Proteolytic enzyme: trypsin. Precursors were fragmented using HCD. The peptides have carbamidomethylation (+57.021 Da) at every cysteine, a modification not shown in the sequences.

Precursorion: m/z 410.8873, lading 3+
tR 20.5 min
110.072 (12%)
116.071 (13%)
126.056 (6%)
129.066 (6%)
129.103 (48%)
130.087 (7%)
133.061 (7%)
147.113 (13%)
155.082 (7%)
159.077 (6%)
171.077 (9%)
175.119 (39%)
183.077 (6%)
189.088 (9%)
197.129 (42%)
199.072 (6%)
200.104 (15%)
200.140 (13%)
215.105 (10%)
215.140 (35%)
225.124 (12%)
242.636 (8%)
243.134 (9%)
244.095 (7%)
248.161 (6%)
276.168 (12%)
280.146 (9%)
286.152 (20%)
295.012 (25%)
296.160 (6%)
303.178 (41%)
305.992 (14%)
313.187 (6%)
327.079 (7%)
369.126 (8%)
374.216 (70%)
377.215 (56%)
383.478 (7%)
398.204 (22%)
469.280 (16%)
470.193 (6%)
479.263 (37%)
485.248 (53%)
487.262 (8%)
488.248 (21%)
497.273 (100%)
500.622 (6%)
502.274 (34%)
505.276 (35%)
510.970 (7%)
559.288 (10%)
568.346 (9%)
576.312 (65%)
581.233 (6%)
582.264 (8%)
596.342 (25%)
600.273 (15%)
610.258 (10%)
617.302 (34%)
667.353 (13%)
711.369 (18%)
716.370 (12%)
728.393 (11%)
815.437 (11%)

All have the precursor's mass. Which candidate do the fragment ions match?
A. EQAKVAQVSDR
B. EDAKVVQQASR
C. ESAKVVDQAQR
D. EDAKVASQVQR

The answer is C, ESAKVVDQAQR.

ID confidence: 99%
Peak annotations:
159.077  int. SA
175.119  y1
189.088  a2
199.072  b2-18
200.104  int. QA
200.140  int. AK
215.105  int. VD
244.095  int. DQ
286.152  y2-17
303.178  y2
374.216  y3
398.204  b4-18
485.248  y4-17
497.273  b5-18
502.274  y4
596.342  b6-18
600.273  y5-17
617.302  y5
711.369  b7-18
716.370  y6
815.437  y7